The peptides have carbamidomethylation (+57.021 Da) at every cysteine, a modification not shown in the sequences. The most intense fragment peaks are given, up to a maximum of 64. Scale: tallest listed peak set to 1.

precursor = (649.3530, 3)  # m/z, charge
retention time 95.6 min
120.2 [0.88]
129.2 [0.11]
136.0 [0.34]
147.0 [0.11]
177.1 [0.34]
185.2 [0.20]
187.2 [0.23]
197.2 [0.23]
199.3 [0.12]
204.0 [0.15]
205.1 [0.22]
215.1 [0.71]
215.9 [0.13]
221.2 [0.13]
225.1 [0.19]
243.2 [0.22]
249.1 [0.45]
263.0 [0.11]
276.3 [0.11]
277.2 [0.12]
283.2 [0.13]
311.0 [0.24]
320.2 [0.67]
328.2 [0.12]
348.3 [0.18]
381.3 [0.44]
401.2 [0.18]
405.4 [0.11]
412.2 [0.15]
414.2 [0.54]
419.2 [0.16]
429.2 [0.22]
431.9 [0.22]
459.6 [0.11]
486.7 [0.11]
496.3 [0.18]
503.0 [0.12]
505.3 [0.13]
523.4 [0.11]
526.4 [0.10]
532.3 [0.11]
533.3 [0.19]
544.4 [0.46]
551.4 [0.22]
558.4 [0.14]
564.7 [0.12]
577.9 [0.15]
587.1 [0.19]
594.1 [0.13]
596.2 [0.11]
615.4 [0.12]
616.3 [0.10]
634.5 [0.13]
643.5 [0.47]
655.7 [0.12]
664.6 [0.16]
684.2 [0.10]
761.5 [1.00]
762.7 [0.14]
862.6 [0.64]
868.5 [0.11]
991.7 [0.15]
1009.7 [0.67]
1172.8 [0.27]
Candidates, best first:
  ELGFDVLYFTPIHPIGK (confident, 99%)
Modifications: none | Chemical formula: C95H140N20O24 | Error: +1.1 ppm | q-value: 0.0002 | Protein match: Alpha-1,4-glucan:maltose-1-phosphate maltosyltransferase (glgE, A0A1S1P9N9) | Protein positions: 703-719 | Taxon: Methylorubrum extorquens | Observed mass: 1945.037 Da | Residues whose order the peaks leave open: E1-L2, G3-L7, P11-I12, P14-I15
Peak labels:
m/z 120.2: imm. F
m/z 129.2: y1-H2O
m/z 136.0: imm. Y
m/z 147.0: y1
m/z 187.2: y2-NH3
m/z 204.0: y2
m/z 215.1: a2
m/z 243.2: b2
m/z 276.3: y5 2+
m/z 381.3: y7 2+
m/z 414.2: y4
m/z 429.2: b4-H2O
m/z 431.9: y8 2+
m/z 505.3: y9 2+
m/z 551.4: y5
m/z 587.1: y10 2+
m/z 634.5: y11-H2O 2+
m/z 761.5: y7
m/z 762.7: y7 isotope
m/z 862.6: y8
m/z 991.7: y9-H2O
m/z 1009.7: y9
m/z 1172.8: y10

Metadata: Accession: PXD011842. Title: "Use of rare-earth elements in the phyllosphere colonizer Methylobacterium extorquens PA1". The sample was taken from Methylorubrum extorquens PA1. Experimental condition: strain: PA1; material: bacterial cells. Cleaved with trypsin. Acquired on Orbitrap Fusion with HCD. The fragment scans are low resolution (about ±0.5 m/z).